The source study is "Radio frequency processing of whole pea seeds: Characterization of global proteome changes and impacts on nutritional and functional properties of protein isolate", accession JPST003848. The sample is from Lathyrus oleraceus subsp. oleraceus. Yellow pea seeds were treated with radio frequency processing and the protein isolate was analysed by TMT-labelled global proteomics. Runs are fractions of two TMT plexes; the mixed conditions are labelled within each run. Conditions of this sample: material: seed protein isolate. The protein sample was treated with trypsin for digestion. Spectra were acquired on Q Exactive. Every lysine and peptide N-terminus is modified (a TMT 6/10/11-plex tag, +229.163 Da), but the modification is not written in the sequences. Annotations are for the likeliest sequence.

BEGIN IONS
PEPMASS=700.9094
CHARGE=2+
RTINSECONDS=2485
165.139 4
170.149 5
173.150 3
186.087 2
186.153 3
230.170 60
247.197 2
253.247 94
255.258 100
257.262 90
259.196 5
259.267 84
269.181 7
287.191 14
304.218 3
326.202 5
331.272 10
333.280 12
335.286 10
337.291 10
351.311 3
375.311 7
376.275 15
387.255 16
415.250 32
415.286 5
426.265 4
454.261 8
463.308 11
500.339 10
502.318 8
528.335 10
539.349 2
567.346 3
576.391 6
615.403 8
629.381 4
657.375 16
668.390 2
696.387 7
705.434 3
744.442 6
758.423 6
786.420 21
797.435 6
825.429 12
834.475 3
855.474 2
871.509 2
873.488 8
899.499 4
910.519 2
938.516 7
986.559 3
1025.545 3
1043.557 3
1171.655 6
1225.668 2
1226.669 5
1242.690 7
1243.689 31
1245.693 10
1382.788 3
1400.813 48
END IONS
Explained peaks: nothing assigned
Possible peptides: no reliable match